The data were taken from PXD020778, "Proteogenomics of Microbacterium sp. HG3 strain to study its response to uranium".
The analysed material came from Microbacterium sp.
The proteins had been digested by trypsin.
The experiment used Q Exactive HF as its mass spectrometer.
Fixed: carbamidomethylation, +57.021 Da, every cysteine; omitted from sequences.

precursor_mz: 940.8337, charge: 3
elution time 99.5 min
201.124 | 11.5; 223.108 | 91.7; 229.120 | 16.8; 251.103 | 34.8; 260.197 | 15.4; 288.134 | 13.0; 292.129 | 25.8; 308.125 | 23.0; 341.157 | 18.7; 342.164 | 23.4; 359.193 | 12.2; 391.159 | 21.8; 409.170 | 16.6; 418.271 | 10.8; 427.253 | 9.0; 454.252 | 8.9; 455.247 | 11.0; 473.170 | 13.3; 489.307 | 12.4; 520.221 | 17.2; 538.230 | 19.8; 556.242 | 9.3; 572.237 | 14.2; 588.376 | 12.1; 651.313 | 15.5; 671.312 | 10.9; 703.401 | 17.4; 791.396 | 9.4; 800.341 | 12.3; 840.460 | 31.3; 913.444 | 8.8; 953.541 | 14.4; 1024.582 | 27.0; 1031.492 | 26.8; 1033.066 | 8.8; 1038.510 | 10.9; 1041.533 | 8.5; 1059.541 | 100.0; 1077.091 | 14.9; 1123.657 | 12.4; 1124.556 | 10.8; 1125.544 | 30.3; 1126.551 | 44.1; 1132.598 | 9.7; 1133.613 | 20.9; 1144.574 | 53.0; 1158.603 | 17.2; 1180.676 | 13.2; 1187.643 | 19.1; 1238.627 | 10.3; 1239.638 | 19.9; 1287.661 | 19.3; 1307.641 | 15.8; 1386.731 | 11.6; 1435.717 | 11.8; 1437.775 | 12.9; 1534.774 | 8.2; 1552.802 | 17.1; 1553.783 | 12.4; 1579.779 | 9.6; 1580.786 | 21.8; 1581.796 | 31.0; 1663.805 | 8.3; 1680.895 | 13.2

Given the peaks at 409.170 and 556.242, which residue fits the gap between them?
Gap 147.072: phenylalanine (F), residue mass 147.068.

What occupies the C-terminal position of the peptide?
It is lysine (K).

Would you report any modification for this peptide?
The answer is no.

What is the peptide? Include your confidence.
SYGTFLSGTLIKDGQEVALHDVASAIK
ID confidence: almost certain
Close rivals: none

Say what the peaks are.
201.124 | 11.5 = y4-NH3^2; 223.108 | 91.7 = a2; 229.120 | 16.8 = int(EV); 251.103 | 34.8 = b2; 260.197 | 15.4 = y2; 288.134 | 13.0 = n/a; 292.129 | 25.8 = n/a; 308.125 | 23.0 = b3; 341.157 | 18.7 = n/a; 342.164 | 23.4 = n/a; 359.193 | 12.2 = int(LSGT); 391.159 | 21.8 = b4-H2O; 409.170 | 16.6 = b4; 418.271 | 10.8 = y4; 427.253 | 9.0 = n/a; 454.252 | 8.9 = n/a; 455.247 | 11.0 = n/a; 473.170 | 13.3 = n/a; 489.307 | 12.4 = y5; 520.221 | 17.2 = n/a; 538.230 | 19.8 = b5-H2O; 556.242 | 9.3 = b5; 572.237 | 14.2 = n/a; 588.376 | 12.1 = y6; 651.313 | 15.5 = b6-H2O; 671.312 | 10.9 = n/a; 703.401 | 17.4 = y7; 791.396 | 9.4 = n/a; 800.341 | 12.3 = n/a; 840.460 | 31.3 = y8; 913.444 | 8.8 = n/a; 953.541 | 14.4 = y9; 1024.582 | 27.0 = y10; 1031.492 | 26.8 = n/a; 1033.066 | 8.8 = y20^2; 1038.510 | 10.9 = n/a; 1041.533 | 8.5 = n/a; 1059.541 | 100.0 = b20^2; 1077.091 | 14.9 = n/a; 1123.657 | 12.4 = y11; 1124.556 | 10.8 = n/a; 1125.544 | 30.3 = n/a; 1126.551 | 44.1 = n/a; 1132.598 | 9.7 = n/a; 1133.613 | 20.9 = n/a; 1144.574 | 53.0 = n/a; 1158.603 | 17.2 = n/a; 1180.676 | 13.2 = n/a; 1187.643 | 19.1 = n/a; 1238.627 | 10.3 = n/a; 1239.638 | 19.9 = n/a; 1287.661 | 19.3 = n/a; 1307.641 | 15.8 = n/a; 1386.731 | 11.6 = n/a; 1435.717 | 11.8 = n/a; 1437.775 | 12.9 = y14; 1534.774 | 8.2 = y15-H2O; 1552.802 | 17.1 = y15; 1553.783 | 12.4 = n/a; 1579.779 | 9.6 = n/a; 1580.786 | 21.8 = n/a; 1581.796 | 31.0 = n/a; 1663.805 | 8.3 = n/a; 1680.895 | 13.2 = y16
Looks chimeric with: KSTLEVEDEIYQVEVPMEDVVEIK (3+, m/z 941.14): 1031.492: b9, 1144.574: b10, 1287.661: y11, 1307.641: b11, 1386.731: y12, 1663.805: b14